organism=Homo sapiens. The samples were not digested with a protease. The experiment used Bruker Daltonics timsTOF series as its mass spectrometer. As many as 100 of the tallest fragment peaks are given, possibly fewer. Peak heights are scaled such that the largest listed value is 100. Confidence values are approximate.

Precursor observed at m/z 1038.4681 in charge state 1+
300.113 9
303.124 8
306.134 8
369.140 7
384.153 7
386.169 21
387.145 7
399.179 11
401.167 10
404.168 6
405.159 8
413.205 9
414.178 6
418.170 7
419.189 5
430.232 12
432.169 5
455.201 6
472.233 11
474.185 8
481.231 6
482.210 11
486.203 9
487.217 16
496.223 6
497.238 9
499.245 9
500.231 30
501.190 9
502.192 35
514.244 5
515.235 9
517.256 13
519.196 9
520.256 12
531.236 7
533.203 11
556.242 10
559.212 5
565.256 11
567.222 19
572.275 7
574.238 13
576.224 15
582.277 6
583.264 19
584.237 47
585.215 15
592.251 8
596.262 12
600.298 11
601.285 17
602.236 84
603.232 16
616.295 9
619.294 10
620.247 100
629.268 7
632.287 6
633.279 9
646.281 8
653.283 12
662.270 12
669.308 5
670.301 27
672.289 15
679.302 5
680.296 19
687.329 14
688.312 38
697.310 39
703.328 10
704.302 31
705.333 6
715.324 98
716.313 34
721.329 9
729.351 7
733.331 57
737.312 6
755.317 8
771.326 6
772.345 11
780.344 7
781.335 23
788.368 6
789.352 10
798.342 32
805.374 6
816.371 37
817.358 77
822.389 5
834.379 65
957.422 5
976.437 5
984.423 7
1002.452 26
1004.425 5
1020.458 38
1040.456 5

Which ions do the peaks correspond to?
{"303.12": "int. TSN", "306.13": "y2", "387.15": "b4-H2O", "404.17": "int. TTSN", "405.16": "b4", "501.19": "b5-H2O", "519.20": "b5", "520.26": "y4", "592.25": "a6", "602.24": "b6-H2O", "603.23": "b6-NH3", "616.30": "y5-H2O", "620.25": "b6", "703.33": "y6-H2O", "704.30": "y6-NH3", "705.33": "a7", "715.32": "b7-H2O", "716.31": "b7-NH3", "721.33": "y6", "733.33": "b7", "805.37": "y7-NH3", "816.37": "b8-H2O", "817.36": "b8-NH3", "822.39": "y7", "834.38": "b8", "1020.46": "prec-H2O"}

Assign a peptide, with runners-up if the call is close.
* DTTSNTLTW	99%

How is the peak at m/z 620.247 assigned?
For m/z 620.247, the assignment is b6: the first 6 residues (DTTSNT), charge 1+.

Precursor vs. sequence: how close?
theoretical_mz=1038.4738; error=-5.5 ppm.